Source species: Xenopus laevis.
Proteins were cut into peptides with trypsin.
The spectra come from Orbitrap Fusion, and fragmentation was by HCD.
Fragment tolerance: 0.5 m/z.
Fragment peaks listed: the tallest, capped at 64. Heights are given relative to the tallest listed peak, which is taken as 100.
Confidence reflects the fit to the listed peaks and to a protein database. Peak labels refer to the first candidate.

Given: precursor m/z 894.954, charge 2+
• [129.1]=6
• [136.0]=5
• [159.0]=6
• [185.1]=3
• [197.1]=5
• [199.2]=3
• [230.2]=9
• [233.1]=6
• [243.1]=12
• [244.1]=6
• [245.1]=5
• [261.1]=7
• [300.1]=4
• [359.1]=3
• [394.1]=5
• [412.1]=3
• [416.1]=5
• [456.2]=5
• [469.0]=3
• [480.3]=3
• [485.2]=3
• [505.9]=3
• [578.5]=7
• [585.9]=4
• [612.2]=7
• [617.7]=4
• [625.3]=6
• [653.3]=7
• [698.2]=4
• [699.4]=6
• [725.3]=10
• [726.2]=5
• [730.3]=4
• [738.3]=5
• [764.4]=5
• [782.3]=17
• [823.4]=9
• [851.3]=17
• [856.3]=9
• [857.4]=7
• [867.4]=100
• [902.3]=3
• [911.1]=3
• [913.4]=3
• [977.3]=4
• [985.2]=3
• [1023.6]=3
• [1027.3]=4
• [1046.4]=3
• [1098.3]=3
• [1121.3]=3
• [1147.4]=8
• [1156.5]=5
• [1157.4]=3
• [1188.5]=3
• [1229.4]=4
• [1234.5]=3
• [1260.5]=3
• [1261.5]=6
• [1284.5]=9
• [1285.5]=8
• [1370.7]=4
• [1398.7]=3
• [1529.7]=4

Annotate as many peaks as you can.
y2-H2O = 243.1, b6 = 725.3, b11 = 1284.5, b7 = 856.3, b11 isotope = 1285.5, b5 = 612.2, y2 = 261.1, a1 = 129.1, b6 isotope = 726.2, b10 = 1156.5, b9 = 1027.3, b8 = 913.4, y9-H2O = 1046.4, b10 isotope = 1157.4

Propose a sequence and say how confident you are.
RVNEIIMGNEQLMEI [confident, 99%]

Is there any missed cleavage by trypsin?
The count is 1, after R1.

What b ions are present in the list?
b5, b6, b7, b8, b9, b10 and b11.

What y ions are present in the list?
y2.

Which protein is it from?
Translation initiation factor eIF2B subunit gamma (eif2b3.L, A0A8J1MVN3), residues 448 to 462.